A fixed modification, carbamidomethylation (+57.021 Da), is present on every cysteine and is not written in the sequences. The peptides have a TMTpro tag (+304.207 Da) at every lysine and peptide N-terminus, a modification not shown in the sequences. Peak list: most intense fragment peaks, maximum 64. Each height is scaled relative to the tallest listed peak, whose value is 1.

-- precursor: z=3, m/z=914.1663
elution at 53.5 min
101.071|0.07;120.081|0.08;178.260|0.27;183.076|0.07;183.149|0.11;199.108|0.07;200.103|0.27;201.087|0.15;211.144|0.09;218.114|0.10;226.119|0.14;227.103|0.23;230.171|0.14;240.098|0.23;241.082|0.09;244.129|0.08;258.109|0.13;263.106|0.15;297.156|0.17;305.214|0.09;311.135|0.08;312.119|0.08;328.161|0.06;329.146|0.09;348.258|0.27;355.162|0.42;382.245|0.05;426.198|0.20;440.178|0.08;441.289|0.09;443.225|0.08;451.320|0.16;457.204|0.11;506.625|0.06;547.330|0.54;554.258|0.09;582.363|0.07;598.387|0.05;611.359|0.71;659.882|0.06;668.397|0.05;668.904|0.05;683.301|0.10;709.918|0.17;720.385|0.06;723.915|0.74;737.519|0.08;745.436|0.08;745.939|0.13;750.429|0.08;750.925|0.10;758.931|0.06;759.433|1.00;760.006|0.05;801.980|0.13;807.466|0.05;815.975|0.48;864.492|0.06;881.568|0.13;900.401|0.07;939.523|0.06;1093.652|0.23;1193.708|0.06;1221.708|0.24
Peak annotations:
218.11  y2 +QA
900.40  y8
737.52  b1 +K
881.57  b3 +GS
441.29  b3^2
1093.65  b5 +PD
547.33  b5^2
1221.71  b6 +Q
611.36  b6^2
659.88  b7^2 +P
723.92  b8^2 +Q
759.43  b9^2 +A
815.98  b10^2 +L
200.10  y2-18
201.09  y2-17
329.15  y3-18
457.20  y4-18
750.43  b9-18^2
750.93  b9-17^2
807.47  b10-17^2
1193.71  a6
183.15  int. LP-28
199.11  int. PE-28
211.14  int. LP
226.12  int. QP
227.10  int. PE
240.10  int. EQ-18
258.11  int. EQ
297.16  int. PQA
328.16  int. QAQ
355.16  int. PEQ
426.20  int. PEQA
554.26  int. PEQAQ
683.30  int. PEQAQE
101.07  Imm-Q
305.21  intact tag
ID: KGSPDQPQALPLPEQAQEQA (0.99)
Molecular formula: C107[13C]14H196N28[15N]4O39; Theoretical neutral mass: 2739.4689 Da; Matched intensity: 73%; Bond coverage: 10 of 19; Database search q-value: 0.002; Observed mass: 2739.477 Da; Specificity: one end was not made by the enzyme

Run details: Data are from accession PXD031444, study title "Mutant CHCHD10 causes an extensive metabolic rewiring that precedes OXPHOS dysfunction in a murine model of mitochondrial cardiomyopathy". The sample derives from Mus musculus. Experimental condition: material: heart. Proteins were cut into peptides with trypsin. Peptides were fragmented with HCD and the spectra were recorded on Orbitrap Fusion Lumos.